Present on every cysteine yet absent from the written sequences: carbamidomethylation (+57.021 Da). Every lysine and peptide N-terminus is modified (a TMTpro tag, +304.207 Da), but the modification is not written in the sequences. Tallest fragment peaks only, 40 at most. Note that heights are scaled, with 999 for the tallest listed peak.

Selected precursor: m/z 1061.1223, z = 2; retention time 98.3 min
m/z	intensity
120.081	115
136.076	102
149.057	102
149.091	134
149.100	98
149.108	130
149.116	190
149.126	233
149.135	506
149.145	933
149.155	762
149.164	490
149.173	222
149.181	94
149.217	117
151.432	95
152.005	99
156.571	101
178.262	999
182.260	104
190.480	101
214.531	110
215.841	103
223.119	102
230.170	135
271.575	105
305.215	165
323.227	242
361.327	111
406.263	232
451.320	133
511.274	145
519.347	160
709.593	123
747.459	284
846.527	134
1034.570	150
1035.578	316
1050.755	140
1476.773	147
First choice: TLIDVLQPLIAEHQAR - high, 90%
Mods: only the fixed ones; Protein: Tryptophan--tRNA ligase, cytoplasmic (Wars1, P32921); Residues: 437-452; Residues whose order the peaks leave open: I3-D4, L6-Q7, P8-E12, H13-R16
Ion assignments:
- 747.46: b4
- 406.26: b1
- 305.22: cleaved tag
- 519.35: b2
- 1034.57: y9
- 511.27: y4
- 846.53: b5

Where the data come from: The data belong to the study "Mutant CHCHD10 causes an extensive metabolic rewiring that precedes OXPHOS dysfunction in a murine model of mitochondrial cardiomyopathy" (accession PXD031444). Source species: Mus musculus. Conditions of this sample: material: heart. Enzyme used for proteolysis: trypsin. The instrument in this experiment was Orbitrap Fusion Lumos; ions were fragmented by HCD.